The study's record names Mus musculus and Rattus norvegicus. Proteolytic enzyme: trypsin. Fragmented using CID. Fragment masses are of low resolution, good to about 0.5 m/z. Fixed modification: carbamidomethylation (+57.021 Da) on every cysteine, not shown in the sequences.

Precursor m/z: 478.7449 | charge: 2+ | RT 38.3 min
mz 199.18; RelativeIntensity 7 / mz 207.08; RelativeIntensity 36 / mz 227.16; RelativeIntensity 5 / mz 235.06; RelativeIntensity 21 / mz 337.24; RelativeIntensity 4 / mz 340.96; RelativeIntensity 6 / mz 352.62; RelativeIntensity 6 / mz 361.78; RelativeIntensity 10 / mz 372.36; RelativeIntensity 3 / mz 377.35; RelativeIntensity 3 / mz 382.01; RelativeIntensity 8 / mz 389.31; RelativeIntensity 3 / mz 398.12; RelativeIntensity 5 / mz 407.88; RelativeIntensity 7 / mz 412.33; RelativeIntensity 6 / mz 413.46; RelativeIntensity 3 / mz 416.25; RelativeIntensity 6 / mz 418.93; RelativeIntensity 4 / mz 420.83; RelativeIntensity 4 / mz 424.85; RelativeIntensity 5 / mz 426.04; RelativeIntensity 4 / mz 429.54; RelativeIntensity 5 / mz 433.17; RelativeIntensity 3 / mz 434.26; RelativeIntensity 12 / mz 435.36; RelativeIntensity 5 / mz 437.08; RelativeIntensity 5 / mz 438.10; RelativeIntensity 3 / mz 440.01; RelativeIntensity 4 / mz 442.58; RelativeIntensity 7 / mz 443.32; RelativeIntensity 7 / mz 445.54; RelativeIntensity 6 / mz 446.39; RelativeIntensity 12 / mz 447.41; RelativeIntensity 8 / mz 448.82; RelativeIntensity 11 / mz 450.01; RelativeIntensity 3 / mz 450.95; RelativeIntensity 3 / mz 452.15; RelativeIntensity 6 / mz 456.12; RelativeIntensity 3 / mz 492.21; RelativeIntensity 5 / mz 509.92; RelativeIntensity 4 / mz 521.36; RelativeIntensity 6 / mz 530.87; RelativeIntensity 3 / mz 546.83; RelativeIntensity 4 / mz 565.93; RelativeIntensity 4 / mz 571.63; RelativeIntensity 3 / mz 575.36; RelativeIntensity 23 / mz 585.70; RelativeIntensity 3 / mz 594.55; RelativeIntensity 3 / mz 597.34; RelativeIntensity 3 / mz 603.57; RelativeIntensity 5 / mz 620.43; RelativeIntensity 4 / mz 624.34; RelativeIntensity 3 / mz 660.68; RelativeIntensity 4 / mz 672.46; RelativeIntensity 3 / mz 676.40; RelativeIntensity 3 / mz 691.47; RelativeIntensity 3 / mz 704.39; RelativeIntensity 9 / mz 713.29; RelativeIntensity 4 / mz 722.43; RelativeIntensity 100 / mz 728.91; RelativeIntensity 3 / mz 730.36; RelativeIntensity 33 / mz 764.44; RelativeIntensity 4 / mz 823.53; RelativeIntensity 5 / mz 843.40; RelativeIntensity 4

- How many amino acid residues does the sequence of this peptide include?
  Its length is 9 residues.

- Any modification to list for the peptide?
  No, there is none to report.

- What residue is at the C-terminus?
  Lysine [K].

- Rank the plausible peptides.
  - SFFTNAAAK (confidence 95%)

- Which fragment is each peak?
  575.36,y6
722.43,y7
361.78,y7^2
235.06,b2
597.34,b5
704.39,y7-H2O
207.08,a2

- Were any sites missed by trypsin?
  Missed sites: 0.